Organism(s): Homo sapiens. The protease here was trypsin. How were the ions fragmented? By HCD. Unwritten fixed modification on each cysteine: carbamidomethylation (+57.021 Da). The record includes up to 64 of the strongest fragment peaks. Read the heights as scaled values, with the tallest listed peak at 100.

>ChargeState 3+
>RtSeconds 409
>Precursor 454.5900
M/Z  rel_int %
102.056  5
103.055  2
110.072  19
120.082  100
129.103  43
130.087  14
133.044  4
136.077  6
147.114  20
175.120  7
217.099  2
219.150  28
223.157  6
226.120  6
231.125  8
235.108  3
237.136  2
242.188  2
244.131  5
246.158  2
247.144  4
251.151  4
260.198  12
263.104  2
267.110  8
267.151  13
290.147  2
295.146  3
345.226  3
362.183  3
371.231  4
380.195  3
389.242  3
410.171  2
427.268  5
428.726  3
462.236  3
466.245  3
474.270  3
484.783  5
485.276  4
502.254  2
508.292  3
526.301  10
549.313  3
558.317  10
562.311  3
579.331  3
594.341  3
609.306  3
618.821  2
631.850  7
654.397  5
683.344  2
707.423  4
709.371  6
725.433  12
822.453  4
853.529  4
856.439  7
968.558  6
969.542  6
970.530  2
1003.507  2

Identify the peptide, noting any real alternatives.
VFFDKAKHEIK
Conf.: 0.99
Not ruled out: none in contention

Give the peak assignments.
imm(E) 102.056; imm(H) 110.072; imm(F) 120.082; y1-H2O 129.103; y1-NH3 130.087; y1 147.114; a2 219.150; internal FD-CO 235.108; y2-H2O 242.188; internal DK 244.131; b2 247.144; y2 260.198; internal FD 263.104; internal HE 267.110; internal FF-CO 267.151; internal FF 295.146; internal HEI-H2O 362.183; y3-H2O 371.231; internal HEI 380.195; y3 389.242; internal FFD 410.171; y7++ 427.268; internal FDKA 462.236; internal AKHE 466.245; y8++ 484.783; y4-H2O 508.292; y4 526.301; y9-H2O++ 549.313; y9++ 558.317; y10++ 631.850; y5 654.397; y6-H2O 707.423; y6 725.433; y7 853.529; y8 968.558

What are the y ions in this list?
y1, y2, y3, y4, y5, y6, y7, y8, y9 and y10.

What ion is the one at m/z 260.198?
For m/z 260.198, the assignment is y2: the last 2 residues (IK), charge 1+.